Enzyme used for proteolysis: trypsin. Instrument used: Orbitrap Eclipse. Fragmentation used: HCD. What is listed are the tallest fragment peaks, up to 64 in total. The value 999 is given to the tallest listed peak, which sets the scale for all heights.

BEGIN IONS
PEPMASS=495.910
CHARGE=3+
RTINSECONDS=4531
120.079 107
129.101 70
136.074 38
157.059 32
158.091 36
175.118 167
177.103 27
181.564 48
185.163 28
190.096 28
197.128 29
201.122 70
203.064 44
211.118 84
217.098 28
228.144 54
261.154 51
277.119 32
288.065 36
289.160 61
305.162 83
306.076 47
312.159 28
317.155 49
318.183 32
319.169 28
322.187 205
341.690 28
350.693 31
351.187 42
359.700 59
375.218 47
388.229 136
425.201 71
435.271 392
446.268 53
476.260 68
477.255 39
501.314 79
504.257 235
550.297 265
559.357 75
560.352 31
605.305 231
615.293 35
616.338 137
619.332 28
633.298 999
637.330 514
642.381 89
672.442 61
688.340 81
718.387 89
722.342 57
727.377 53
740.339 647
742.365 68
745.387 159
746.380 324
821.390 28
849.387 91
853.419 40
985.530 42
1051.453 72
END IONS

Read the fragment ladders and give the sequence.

The precursor ion (m/z 495.910, charge 3+) has a neutral mass of 1484.708 Da.

y ions, from the C-terminus, starting at water plus a proton (19.018):
y1 175.118: +156.100 = R
y2 322.187: +147.069 = F
y3 435.271: +113.084 = L/I
y4 550.297: +115.026 = D
y5 637.330: +87.033 = S
y6 740.339: +103.009 = C
y7 853.419: +113.080 = L/I
Remaining mass between the last y ion and MH+: 632.30 = an open gap

From a start of one proton (1.007), the b ions read from the N-terminal end:
b2 228.144: +227.137 = a mass that would fit A + R, or L/I + N, or Q + V
b3 375.218: +147.074 = F
b4 504.257: +129.039 = E
b5 633.298: +129.041 = E
b6 746.380: +113.082 = L/I
b7 849.387: +103.007 = C
b9 1051.453: +202.066 = a mass that would fit A + M, or D + S
Last b ion to whole peptide (MH+, less water): 416.25 = an open gap

Reading, N- to C-terminus: {227.137}FEELCSDLFR (unresolved stretches are given as masses). Mass does not tell L from I, so L stands for either.

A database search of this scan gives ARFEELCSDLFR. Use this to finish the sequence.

AR weighs 227.138, for the gap of 227.137.
Its calculated mass is 1484.708 Da, and the precursor gives 1484.708.

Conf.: 99%
Identified fragments: 120.079 [imm. F], 158.091 [y1-NH3], 175.118 [y1], 203.064 [internal SD], 211.118 [b2-NH3], 217.098 [internal LC], 228.144 [b2], 277.119 [internal FE], 288.065 [internal CSD-H2O], 305.162 [y2-NH3], 306.076 [internal CSD], 317.155 [b5^2], 319.169 [y5^2], 322.187 [y2], 375.218 [b3], 425.201 [b7^2], 435.271 [y3], 476.260 [a4], 504.257 [b4], 550.297 [y4], 605.305 [a5], 615.293 [b5-H2O], 633.298 [b5], 637.330 [y5], 718.387 [a6], 740.339 [y6], 746.380 [b6], 849.387 [b7], 853.419 [y7], 1051.453 [b9]